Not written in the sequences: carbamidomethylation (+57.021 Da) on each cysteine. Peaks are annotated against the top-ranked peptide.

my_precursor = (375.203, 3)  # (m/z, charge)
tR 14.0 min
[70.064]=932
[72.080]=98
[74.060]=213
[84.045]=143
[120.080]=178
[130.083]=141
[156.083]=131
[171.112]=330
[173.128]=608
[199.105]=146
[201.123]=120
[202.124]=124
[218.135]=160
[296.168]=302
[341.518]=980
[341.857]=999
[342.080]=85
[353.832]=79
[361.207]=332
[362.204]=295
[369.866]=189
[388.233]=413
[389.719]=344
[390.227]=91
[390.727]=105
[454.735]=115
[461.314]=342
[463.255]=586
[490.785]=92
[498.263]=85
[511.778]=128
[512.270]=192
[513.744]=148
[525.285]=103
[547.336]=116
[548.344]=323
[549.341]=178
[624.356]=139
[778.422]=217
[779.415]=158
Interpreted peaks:
ion	m/z
y3	388.233
y4	525.285
y5	624.356
y6 2+	361.207
y7	778.422
y7 2+	389.719
y8 2+	463.255
y9 2+	511.778
b2	199.105
y8-NH3 2+	454.735
a1	74.060
a2	171.112
imm(P)	70.064
imm(V)	72.080
imm(F)	120.080
Candidates:
1. TPFGPVHVNR [0.99]
Mods: none; Molecular formula: C51H78N16O13; Matched intensity: 41%; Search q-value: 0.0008; Protein match: Radial spoke head protein 9 homolog (RSPH9, A0A9L0TK33); Position in protein: 162-171; Taxon: Equus caballus; Residues the ladder does not order: V8-R10

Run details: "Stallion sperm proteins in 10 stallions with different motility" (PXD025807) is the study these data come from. Sampled organism(s): Equus caballus. Sample details: material: spermatozoa; method: reversed-phase UHPLC, positive ESI, Q-TOF, auto MS/MS, label-free. The digesting enzyme was trypsin. Ions fragmented via CID.